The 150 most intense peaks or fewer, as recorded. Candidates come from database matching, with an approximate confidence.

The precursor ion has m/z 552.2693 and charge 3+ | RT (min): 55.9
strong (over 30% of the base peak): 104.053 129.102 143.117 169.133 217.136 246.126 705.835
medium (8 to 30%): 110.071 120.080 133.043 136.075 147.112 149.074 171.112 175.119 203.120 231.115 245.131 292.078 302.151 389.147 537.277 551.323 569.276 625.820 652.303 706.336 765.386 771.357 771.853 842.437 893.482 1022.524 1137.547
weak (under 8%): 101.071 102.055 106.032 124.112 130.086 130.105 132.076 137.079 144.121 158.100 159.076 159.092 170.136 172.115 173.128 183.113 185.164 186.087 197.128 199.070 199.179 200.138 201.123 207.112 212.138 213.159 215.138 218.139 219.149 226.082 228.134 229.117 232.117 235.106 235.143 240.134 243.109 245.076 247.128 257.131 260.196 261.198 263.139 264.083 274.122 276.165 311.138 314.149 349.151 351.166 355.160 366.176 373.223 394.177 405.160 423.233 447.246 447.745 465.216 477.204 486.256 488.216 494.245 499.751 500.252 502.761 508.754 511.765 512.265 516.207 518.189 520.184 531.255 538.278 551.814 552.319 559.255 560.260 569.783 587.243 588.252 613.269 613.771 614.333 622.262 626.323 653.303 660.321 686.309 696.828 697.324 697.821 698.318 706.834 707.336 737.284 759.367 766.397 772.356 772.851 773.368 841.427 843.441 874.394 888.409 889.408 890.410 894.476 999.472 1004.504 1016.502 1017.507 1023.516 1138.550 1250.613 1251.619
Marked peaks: 102.055 -> imm(E), 104.053 -> imm(M), 120.080 -> imm(F), 133.043 -> imm(C(cam)), 175.119 -> y1, 217.136 -> a2, 218.139 -> a2 13C, 245.131 -> b2, 276.165 -> y2, 389.147 -> int C[+57.0215]LD, 405.160 -> b3, 423.233 -> y3, 447.246 -> y7^2+, 447.745 -> y7^2+ 13C, 486.256 -> int LDEK, 502.761 -> y8-18^2+, 511.765 -> y8^2+, 512.265 -> y8^2+ 13C, 518.189 -> int C[+57.0215]LDE, 520.184 -> int MC[+57.0215]LD, 537.277 -> y4, 538.278 -> y4 13C, 569.276 -> y9^2+, 569.783 -> y9^2+ 13C, 625.820 -> y10^2+, 626.323 -> y10^2+ 13C, 652.303 -> y5, 653.303 -> y5 13C, 696.828 -> y11-18^2+, 697.324 -> y11-17^2+, 697.821 -> y11-17^2+ 13C, 698.318 -> y11-17^2+ 13C2, 705.835 -> y11^2+, 706.336 -> y11^2+ 13C, 706.834 -> y11^2+ 13C2, 707.336 -> y11^2+ 13C3, 765.386 -> y6, 771.357 -> y12^2+, 771.853 -> y12^2+ 13C, 772.356 -> y12^2+ 13C2, 772.851 -> y12^2+ 13C3, 890.410 -> b7, 893.482 -> y7, 1004.504 -> y8-18, 1022.524 -> y8, 1137.547 -> y9, 1138.550 -> y9 13C
Candidate peptides:
1. IMC[+57.0215]LDEKIDNFTR - 99%
Precursor mass error: +0.4 ppm
Bond coverage: 12 of 12
Source protein: Testis-specific gene 10 protein (TSGA10, Q9BZW7)
Residues: 235-247
Species: Homo sapiens
Observed mass: 1653.786 Da

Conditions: The sample under study is from Homo sapiens. Protease: trypsin. Fragmentation method: HCD.